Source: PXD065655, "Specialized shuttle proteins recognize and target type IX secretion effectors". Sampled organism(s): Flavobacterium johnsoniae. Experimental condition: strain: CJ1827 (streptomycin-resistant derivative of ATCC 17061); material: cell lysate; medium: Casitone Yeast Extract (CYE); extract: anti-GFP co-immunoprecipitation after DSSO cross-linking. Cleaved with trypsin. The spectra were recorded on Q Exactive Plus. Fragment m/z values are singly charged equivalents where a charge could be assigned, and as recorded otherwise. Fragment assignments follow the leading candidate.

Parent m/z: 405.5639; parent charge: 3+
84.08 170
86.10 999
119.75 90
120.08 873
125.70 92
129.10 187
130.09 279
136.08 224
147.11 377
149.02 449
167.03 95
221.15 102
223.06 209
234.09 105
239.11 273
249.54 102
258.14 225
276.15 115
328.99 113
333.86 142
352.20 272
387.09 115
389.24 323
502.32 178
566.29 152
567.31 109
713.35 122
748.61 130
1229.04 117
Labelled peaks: y1 at 147.11, y2 at 276.15, y3 at 389.24, y4 at 502.32, b2 at 239.11, b3 at 352.20, b5 at 566.29, b6 at 713.35, y1-H2O at 129.10, y1-NH3 at 130.09, y2-H2O at 258.14, imm(K-NH3) at 84.08, imm(L/I) at 86.10, imm(F) at 120.08
Suggested sequence: THLVDFLLEK
Posterior probability: 99%
Formula: C57H91N13O16
Mass error: -0.7 ppm
Matched intensity: 67%
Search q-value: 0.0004
Organism: Flavobacterium johnsoniae
Neutral mass: 1213.670 Da
Residues the ladder does not order: T1-H2, V4-D5